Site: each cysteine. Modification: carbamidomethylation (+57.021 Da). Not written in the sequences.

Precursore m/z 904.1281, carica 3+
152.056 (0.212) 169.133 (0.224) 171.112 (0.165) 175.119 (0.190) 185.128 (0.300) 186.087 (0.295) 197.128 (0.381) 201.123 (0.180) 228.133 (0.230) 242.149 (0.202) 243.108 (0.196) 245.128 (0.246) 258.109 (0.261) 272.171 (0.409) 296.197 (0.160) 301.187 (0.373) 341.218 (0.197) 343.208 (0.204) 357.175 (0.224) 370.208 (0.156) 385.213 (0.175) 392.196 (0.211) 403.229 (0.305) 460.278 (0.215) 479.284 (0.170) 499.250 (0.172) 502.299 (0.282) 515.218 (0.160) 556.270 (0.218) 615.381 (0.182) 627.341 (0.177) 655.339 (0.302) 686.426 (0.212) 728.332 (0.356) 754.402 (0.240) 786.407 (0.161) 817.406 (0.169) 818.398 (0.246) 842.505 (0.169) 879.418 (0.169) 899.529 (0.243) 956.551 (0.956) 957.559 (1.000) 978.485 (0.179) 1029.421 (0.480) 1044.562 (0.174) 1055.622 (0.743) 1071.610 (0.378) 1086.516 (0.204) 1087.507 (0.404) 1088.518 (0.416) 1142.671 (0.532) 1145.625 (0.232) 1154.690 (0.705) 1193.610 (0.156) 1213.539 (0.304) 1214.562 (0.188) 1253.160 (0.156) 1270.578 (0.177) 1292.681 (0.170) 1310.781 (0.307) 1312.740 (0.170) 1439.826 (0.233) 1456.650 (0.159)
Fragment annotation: 460.278 (y4), 957.559 (y9), 479.284 (y9++), 1071.610 (y10), 1312.740 (y13), 1029.421 (b10), 515.218 (b10++), 1213.539 (b12), 1270.578 (b13), 728.332 (b15++), 842.505 (y8-H2O), 1253.160 (y25-NH3++), 243.108 (internal-GQG), 357.175 (internal-DIAG)
Candidates, best first:
1. TSPDHGTAFDIAGQGIANPSSLIEALK (90%)
Chemical formula: C118H188N32O41
Monoisotopic mass: 2709.3610 Da
Protein: 4-hydroxythreonine-4-phosphate dehydrogenase (pdxA-1, Q5LQN1)
Location: 284-310
Taxon: Ruegeria pomeroyi
Observed mass: 2709.362 Da
Likely also present: AAVQEGVVVGGGVALVQAGK [z=2] - 242.149 (b3), 370.208 (b4), 403.229 (y4), 499.250 (b5), 502.299 (y5), 556.270 (b6), 615.381 (y6), 655.339 (b7), 899.529 (y10), 956.551 (y11), 1055.622 (y12), 1154.690 (y13), 1310.781 (y15), 1439.826 (y16)

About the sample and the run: The study's record names Alteromonas macleodii and Ruegeria pomeroyi DSS-3. Experimental condition: strain: DSS-3; material: cells; medium: glucose + acetate. Proteolytic enzyme: trypsin. Spectrometer: Orbitrap Fusion.